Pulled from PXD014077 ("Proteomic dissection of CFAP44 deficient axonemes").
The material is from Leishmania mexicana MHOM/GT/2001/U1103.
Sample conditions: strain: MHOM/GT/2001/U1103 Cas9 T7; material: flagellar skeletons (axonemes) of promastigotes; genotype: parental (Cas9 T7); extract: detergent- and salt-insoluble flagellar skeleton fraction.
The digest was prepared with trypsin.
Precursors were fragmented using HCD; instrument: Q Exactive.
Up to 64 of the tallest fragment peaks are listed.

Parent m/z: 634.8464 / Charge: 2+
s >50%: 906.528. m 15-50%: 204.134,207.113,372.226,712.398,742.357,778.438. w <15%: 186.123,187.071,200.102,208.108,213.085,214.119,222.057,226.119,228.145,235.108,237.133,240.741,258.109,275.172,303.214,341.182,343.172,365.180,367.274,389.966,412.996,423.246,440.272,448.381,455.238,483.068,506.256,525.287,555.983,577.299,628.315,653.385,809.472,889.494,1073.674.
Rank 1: AYQPGVNVHRK
Estimated confidence: confident
PTMs: none
Chemical formula: C56H89N19O15
Error: -0.2 ppm
Bonds covered: 6 of 10
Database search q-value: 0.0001
From protein: 3-oxo-5-alpha-steroid 4-dehydrogenase (LMXM_25_1770, E9AXQ9)
Position in protein: 31-41
Organism: Leishmania mexicana
Order not fixed by the main ion series: A1-Y2, G5-V6, N7-V8, R10-K11
Assignments: 906.528 (y8); 207.113 (a2); 809.472 (y7); 653.385 (y5); 889.494 (y8-NH3); 235.108 (b2); 440.272 (y3); 303.214 (y2); 423.246 (y3-NH3); 226.119 (internal-QP); 237.133 (internal-VH)
Further peaks fit a co-eluting peptide: AAAGESAPATAPAGK (2+, m/z 635.32): 204.134 (y2); 214.119 (b3); 275.172 (y3); 372.226 (y4); 712.398 (y8)